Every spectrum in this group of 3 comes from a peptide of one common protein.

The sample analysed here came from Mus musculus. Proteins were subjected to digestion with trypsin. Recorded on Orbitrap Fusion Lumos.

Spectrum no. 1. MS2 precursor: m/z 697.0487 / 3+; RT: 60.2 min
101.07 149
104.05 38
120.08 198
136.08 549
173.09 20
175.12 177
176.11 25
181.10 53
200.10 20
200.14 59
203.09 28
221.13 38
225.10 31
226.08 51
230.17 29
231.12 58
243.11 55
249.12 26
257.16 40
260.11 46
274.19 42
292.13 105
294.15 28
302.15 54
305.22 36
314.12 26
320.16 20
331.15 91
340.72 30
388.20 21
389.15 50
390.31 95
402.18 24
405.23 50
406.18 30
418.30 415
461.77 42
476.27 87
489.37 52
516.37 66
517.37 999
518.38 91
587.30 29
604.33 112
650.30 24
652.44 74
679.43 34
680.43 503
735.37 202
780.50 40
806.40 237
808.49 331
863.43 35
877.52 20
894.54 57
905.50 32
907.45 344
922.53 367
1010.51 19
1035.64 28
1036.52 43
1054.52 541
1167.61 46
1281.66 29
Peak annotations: immonium Q 101.07; immonium M 104.05; immonium F 120.08; immonium Y 136.08; int. TA 173.09; y1 175.12; int. QA 200.10; int. AM 203.09; int. FT-28 221.13; int. MV 231.12; int. QN 243.11; int. FT 249.12; y2-17 257.16; int. MQ 260.11; y2 274.19; int. YQ 292.13; int. FTA-18 302.15; tag ion 305.22; int. FTA 320.16; int. AMQ 331.15; y3-17 388.20; a1 390.31; int. AMQA 402.18; y3 405.23; int. YQN 406.18; b1 418.30; y4 476.27; a2 489.37; b2 517.37; y5-17 587.30; y5 604.33; a3 652.44; b3 680.43; y6 735.37; a4 780.50; y7 806.40; b4 808.49; a5 894.54; b5-17 905.50; y8 907.45; b5 922.53; y9-18 1036.52; y9 1054.52; y10 1167.61; y11 1281.66
Hits:
1) (tmtpro)-LVYQNIFTAMQAMVR: 0.99

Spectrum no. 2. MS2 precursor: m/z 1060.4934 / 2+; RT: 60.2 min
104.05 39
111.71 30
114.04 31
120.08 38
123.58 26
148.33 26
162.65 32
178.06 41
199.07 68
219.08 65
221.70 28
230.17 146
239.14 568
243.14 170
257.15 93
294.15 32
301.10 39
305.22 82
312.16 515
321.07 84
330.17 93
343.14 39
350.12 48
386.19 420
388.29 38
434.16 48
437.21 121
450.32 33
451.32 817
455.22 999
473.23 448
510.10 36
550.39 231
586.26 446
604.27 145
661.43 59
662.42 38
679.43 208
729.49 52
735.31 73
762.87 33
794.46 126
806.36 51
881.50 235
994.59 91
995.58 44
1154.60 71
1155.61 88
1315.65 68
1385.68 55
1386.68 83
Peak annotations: immonium M 104.05; int. SM 219.08; b2-18 239.14; int. LE 243.14; b2 257.15; tag ion 305.22; int. LES-18 312.16; int. C(cam)C(cam) 321.07; int. LES 330.17; int. SMM 350.12; b3 386.19; int. C(cam)C(cam)L 434.16; y1 451.32; b4-18 455.22; b4 473.23; y2 550.39; b5-18 586.26; b5 604.27; y3-18 661.43; y3 679.43; b6 735.31; y4 794.46; y5 881.50; y6 994.59; y7 1154.60; y7 M+1 1155.61; y9 1385.68; y9 M+1 1386.68
Hits:
1) (ac)-TLESMMAC(cam)C(cam)LSDEVK(tmtpro): 0.99

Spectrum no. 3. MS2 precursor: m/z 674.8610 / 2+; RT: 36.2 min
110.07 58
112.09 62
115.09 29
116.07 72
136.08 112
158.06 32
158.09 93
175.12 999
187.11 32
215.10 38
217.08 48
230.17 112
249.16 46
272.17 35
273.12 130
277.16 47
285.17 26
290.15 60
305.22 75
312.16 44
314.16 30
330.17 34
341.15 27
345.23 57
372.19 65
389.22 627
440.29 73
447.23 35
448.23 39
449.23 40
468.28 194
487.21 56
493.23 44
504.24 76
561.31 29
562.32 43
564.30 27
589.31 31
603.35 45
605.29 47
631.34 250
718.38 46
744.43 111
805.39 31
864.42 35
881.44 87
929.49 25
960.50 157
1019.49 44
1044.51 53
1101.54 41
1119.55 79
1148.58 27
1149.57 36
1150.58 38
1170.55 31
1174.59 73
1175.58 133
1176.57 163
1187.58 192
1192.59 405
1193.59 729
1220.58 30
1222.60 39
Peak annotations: immonium R-17 112.09; immonium Y 136.08; y1-17 158.09; y1 175.12; int. DV-28 187.11; int. DV 215.10; int. TD 217.08; int. YL-28 249.16; y2-17 273.12; int. YL 277.16; y2 290.15; tag ion 305.22; int. LTD-18 312.16; int. LTD 330.17; y3-17 372.19; y3 389.22; a1 440.29; b1 468.28; y4-17 487.21; int. YLTD 493.23; y4 504.24; a2 603.35; y5 605.29; b2 631.34; y6 718.38; b3 744.43; y7-17 864.42; y7 881.44; b5 960.50
Hits:
1) (tmtpro)-YYLTDVDR: 0.99

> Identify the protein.
Guanine nucleotide-binding protein subunit alpha-11 (Gna11, P21278).

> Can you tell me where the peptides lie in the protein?
TLESMMACCLSDEVK (2-16), LVYQNIFTAMQAMVR (78-92), YYLTDVDR (159-166).

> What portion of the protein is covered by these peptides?
A total of 38 of 359 residues (11%).